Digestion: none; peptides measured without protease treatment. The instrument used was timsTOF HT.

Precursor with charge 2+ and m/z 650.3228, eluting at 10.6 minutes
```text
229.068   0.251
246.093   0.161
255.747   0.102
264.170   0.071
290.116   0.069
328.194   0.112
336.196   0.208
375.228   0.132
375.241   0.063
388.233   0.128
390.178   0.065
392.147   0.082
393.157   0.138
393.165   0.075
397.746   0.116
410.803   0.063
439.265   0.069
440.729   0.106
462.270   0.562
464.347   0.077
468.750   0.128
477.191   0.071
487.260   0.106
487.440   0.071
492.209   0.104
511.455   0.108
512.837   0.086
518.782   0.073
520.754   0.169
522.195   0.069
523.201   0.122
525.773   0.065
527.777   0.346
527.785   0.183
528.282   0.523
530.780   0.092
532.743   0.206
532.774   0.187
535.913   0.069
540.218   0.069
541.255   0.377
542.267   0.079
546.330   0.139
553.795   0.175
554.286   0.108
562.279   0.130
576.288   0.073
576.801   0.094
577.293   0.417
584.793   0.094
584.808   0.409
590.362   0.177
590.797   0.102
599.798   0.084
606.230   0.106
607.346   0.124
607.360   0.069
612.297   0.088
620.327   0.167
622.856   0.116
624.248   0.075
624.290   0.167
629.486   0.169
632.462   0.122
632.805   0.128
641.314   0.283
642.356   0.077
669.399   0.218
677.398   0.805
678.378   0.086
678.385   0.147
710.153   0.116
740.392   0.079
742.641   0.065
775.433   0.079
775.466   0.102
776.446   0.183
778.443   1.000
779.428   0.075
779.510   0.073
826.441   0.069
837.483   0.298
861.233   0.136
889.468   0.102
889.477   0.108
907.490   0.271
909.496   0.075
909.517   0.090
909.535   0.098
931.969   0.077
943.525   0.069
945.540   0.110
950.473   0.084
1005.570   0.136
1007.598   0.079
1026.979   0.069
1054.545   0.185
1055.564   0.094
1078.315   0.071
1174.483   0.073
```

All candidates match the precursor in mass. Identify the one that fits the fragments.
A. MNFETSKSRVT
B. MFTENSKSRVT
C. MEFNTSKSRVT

Choice A (MNFETSKSRVT). Series b and y, matched ions: 14 for A, 7 for B and 9 for C.

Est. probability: 99%
Ions assigned:
b_2-NH3: 229.068
b_2: 246.093
y_3: 375.241
b_3: 393.157
y_4: 462.270
int NFET: 492.209
y_9-H2O^2: 518.782
b_4: 522.195
y_9^2: 527.777
b_9-NH3^2: 532.743
b_9^2: 541.255
y_10-NH3^2: 576.288
y_10^2: 584.808
y_5: 590.362
b_10^2: 590.797
b_5-NH3: 606.230
precursor-H2O^2: 641.314
y_6: 677.398
y_7: 778.443
y_8-H2O: 889.477
y_8: 907.490
y_9: 1054.545